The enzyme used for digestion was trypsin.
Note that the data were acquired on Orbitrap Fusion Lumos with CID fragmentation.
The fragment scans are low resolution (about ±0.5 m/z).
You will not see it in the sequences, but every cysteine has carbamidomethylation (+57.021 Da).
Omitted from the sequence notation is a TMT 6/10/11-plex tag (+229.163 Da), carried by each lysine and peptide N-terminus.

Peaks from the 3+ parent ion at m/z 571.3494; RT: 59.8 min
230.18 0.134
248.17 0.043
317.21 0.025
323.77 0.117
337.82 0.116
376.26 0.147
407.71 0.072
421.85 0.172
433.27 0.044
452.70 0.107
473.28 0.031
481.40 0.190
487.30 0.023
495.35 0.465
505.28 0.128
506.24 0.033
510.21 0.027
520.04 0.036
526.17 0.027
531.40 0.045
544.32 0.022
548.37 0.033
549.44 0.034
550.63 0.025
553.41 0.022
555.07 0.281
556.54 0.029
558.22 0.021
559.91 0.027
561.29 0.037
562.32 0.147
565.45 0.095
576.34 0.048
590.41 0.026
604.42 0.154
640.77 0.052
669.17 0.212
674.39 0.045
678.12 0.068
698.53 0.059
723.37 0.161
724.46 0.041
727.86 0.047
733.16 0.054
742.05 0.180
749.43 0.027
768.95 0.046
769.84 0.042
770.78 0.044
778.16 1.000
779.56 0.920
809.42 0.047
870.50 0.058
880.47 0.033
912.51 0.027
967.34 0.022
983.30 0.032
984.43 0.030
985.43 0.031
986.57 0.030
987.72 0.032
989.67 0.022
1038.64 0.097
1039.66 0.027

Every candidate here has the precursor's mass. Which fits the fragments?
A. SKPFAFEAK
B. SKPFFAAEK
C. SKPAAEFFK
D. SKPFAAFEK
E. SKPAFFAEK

Choice E, SKPAFFAEK. Tally of matched b and y ions: 12 for A, 12 for B, 10 for C, 13 for D and 16 for E.

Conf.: 99%
Identified fragments: 317.21 is b1; 337.82 is b2++; 376.26 is y1; 421.85 is b4++; 487.30 is y2-H2O; 495.35 is b5++; 505.28 is y2; 506.24 is y2 M+1; 565.45 is prec-H2O+++; 576.34 is y3; 604.42 is b7++; 669.17 is b8++; 674.39 is b2; 698.53 is y8++; 723.37 is y4; 724.46 is y4 M+1; 870.50 is y5; 989.67 is b5; 1038.64 is y7; 1039.66 is y7 M+1